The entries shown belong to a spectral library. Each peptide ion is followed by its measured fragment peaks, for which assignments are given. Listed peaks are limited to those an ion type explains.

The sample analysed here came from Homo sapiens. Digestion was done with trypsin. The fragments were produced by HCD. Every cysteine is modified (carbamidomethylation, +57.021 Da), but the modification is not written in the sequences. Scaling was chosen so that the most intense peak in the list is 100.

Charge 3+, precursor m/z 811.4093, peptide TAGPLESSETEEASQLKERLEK
(129.102;100) <y1-H2O>
(130.086;23) <y1-NH3>
(145.097;87) <a2>
(147.113;43) <y1>
(155.081;63) <b2-H2O>
(173.092;92) <b2>
(230.114;18) <b3>
(340.188;17) <internal PLE>
(545.340;22) <y4>
(674.380;24) <y5>
(780.916;30) <y13(2+)>
(888.952;49) <y15(2+)>
(915.562;23) <y7>
(1053.534;36) <y18(2+)>
(1130.665;27) <y9>
Confidence in the match: firm

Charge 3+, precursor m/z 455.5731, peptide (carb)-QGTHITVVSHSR
(144.077;10) <a1>
(172.072;7) <b1>
(173.129;18) <internal TV-CO>
(175.119;19) <y1>
(200.109;15) <y3(2+)>
(201.124;13) <internal TV>
(223.156;9) <internal HI-CO>
(225.098;16) <b4-H2O(2+)>
(243.625;16) <y4(2+)>
(251.150;6) <internal HI>
(262.151;19) <y2>
(293.159;6) <y5(2+)>
(296.136;18) <internal GTH>
(345.861;5) <y9(3+)>
(382.183;5) <y3-NH3>
(399.210;27) <y3>
(450.173;25) <b4-NH3>
(468.231;10) <y4-H2O>
(469.213;7) <y4-NH3>
(486.242;100) <y4>
(563.258;16) <b5-NH3>
(585.311;45) <y5>
(663.322;6) <b6-H2O>
(664.305;19) <b6-NH3>
(681.331;5) <b6>
(684.380;19) <y6>
(763.373;6) <b7-NH3>
(785.427;39) <y7>
(898.509;14) <y8>
Confidence in the match: firm

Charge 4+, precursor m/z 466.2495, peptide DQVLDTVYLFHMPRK
(110.072;33) <imm H>
(120.081;50) <imm F>
(129.103;19) <y1-H2O>
(130.087;5) <y1-NH3>
(136.076;95) <imm Y>
(147.113;7) <y1>
(173.129;16) <internal TV-CO>
(183.113;5) <internal TV-H2O>
(199.072;5) <internal DT-H2O>
(201.125;16) <internal TV>
(216.100;6) <a2>
(217.083;7) <internal DT>
(226.082;7) <b2-H2O>
(227.067;8) <b2-NH3>
(244.094;91) <b2>
(249.160;67) <internal YL-CO>
(257.142;5) <internal FH-CO>
(277.154;28) <internal YL>
(285.135;19) <internal FH>
(312.158;5) <internal LDT-H2O>
(330.167;8) <internal LDT>
(334.689;45) <y5(2+)>
(343.162;57) <b3>
(398.218;9) <internal LFH>
(400.266;37) <y3>
(408.222;54) <y6(2+)>
(416.176;7) <internal FHM>
(456.250;6) <b4>
(531.310;58) <y4>
(546.295;100) <y8(2+)>
(595.828;6) <y9(2+)>
(654.312;9) <b6-H2O>
(668.372;42) <y5>
(672.323;7) <b6>
(694.859;8) <y11-H2O(2+)>
(703.868;5) <y11(2+)>
(815.433;50) <y6>
Confidence in the match: firm

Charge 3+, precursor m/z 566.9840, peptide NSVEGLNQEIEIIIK
(129.103;9) <y1-H2O>
(130.087;12) <y1-NH3>
(143.119;6) <internal GL-CO>
(147.114;26) <y1>
(171.114;5) <internal GL>
(174.089;16) <a2>
(202.083;26) <b2>
(215.140;4) <internal EI-CO>
(228.135;5) <internal LN>
(229.119;7) <internal VE>
(243.110;18) <internal NQ>
(243.135;10) <internal EI>
(258.110;5) <internal QE>
(260.199;28) <y2>
(283.142;18) <b3-H2O>
(284.124;8) <b3-NH3>
(285.157;7) <internal GLN>
(286.140;6) <internal VEG>
(301.153;33) <b3>
(356.221;13) <internal IEI>
(373.283;24) <y3>
(412.187;5) <b4-H2O>
(414.201;5) <internal EGLN>
(430.197;15) <b4>
(469.205;11) <b5-H2O>
(469.306;8) <internal IEII>
(470.194;6) <b5-NH3>
(484.297;5) <y8-H2O(2+)>
(486.368;26) <y4>
(487.218;15) <b5>
(572.308;5) <a6>
(582.293;23) <b6-H2O>
(597.400;8) <y5-H2O>
(600.304;14) <b6>
(615.412;71) <y5>
(728.496;100) <y6>
(825.378;6) <b8-NH3>
(839.529;9) <y7-H2O>
(842.406;5) <b8>
(857.539;49) <y7>
(954.423;5) <b9-NH3>
(968.576;8) <y8-NH3>
(971.453;5) <b9>
(985.601;9) <y8>
Confidence in the match: firm